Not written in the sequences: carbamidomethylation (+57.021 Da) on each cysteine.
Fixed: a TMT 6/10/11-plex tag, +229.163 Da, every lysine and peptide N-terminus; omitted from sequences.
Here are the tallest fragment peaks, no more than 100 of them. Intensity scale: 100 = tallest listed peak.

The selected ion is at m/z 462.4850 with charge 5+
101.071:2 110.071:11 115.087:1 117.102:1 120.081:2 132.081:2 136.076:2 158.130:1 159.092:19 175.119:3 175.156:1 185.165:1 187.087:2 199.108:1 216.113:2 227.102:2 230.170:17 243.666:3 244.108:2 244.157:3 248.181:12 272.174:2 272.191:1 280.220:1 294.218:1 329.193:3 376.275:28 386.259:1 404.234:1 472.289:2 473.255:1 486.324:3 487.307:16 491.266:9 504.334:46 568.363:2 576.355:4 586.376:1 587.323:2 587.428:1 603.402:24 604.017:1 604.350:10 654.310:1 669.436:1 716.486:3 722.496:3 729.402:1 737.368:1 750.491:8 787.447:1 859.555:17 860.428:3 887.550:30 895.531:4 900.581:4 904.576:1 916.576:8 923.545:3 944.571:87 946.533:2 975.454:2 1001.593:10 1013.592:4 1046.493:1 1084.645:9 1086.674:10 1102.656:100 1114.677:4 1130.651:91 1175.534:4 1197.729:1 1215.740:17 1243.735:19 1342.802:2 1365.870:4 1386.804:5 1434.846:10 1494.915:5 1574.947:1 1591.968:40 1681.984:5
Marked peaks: 175.119 (y1), 669.436 (y3), 895.531 (y5), 1365.870 (y7), 1494.915 (y8), 1591.968 (y9), 404.234 (b2), 491.266 (b3), 604.350 (b4), 1574.947 (y9-NH3), 944.571 (y12-NH3(2+)), 473.255 (b3-H2O), 576.355 (a4), 923.545 (int PEIKPE), 110.071 (Imm-H), 230.170 (intact tag)
Best candidate: SSSLLPEIKPEHKR 0.99
PTMs: only the fixed ones; Monoisotopic mass: 2307.3883 Da; Intensity explained: 26%; Neutral mass: 2307.389 Da

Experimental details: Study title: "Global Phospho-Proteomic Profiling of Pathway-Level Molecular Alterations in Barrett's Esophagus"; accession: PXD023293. The sample was sourced from Homo sapiens. Sample conditions: material: esophageal biopsy; multiplexed: Barrett's esophagus, paired adjacent normal and non-Barrett's control biopsies. Enzyme used for proteolysis: trypsin. Instrument of acquisition: Q Exactive HF-X. Charge deconvolution was applied to those fragments whose charge was readable.